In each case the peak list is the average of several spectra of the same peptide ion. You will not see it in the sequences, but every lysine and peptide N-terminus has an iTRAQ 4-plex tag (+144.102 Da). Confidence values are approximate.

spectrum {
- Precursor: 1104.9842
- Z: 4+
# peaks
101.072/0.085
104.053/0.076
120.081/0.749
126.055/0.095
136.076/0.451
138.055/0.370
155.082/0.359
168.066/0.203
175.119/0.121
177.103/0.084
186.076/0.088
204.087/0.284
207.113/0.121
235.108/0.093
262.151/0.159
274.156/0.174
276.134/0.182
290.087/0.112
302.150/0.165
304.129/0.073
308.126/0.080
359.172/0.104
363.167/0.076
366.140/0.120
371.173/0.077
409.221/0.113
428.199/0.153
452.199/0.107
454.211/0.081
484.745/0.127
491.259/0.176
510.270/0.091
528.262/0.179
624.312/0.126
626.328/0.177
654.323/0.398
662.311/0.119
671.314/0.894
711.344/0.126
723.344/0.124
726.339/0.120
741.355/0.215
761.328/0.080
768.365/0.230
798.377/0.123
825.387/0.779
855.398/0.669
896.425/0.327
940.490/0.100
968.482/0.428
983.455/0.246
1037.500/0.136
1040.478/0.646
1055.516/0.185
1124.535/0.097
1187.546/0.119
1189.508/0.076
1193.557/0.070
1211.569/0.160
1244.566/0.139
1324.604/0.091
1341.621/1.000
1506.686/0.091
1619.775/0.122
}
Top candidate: TTSGYSGGLSSSYGGLTS[+79.9663]PGFSYGMSSFQPGFGSAGGSNTFSR (55%); else TTSGYSGGLSSSYGGLTSPGFSYGMSS[+79.9663]FQPGFGSAGGSNTFSR (15%); else TTSGYSGGLSSSYGGLTSPGFS[+79.9663]YGMSSFQPGFGSAGGSNTFSR (15%); else TTSGYSGGLSSSYGGLTSPGFSYGMS[+79.9663]SFQPGFGSAGGSNTFSR (10%)
Source protein: Keratin, type II cytoskeletal 8 (Krt8, P11679)
Interpreted peaks (best match):
| m/z | ion |
|---|---|
| 101.07 | imm(Q) |
| 104.05 | imm(M) |
| 120.08 | imm(F) |
| 136.08 | imm(Y) |
| 155.08 | internal PG |
| 175.12 | y1 |
| 207.11 | internal FS-CO |
| 235.11 | internal FS |
| 262.15 | y2 |
| 276.13 | internal FQ |
| 302.15 | internal PGF |
| 308.13 | internal SGY |
| 359.17 | internal PGFG |
| 363.17 | internal SFQ |
| 409.22 | y3 |
| 491.26 | b4 |
| 510.27 | y4 |
| 624.31 | y5 |
| 626.33 | a5 |
| 654.32 | b5 |
| 662.31 | y14-H2O^2 |
| 671.31 | y14^2 |
| 711.34 | y6 |
| 723.34 | b6-H2O |
| 726.34 | y15-H2O^2 |
| 741.36 | b6 |
| 768.37 | y7 |
| 798.38 | b7 |
| 825.39 | y8 |
| 855.40 | b8 |
| 896.43 | y9 |
| 940.49 | a9 |
| 968.48 | b9 |
| 983.46 | y10 |
| 1037.50 | b10-H2O |
| 1040.48 | y11 |
| 1055.52 | b10 |
| 1124.54 | b11-H2O |
| 1187.55 | y12 |
| 1211.57 | b12-H2O |
| 1244.57 | y13 |
| 1324.60 | y14-NH3 |
| 1341.62 | y14 |
| 1506.69 | b15 |
| 1619.78 | b16 |

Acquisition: This one is from Mus musculus. Ions fragmented via HCD.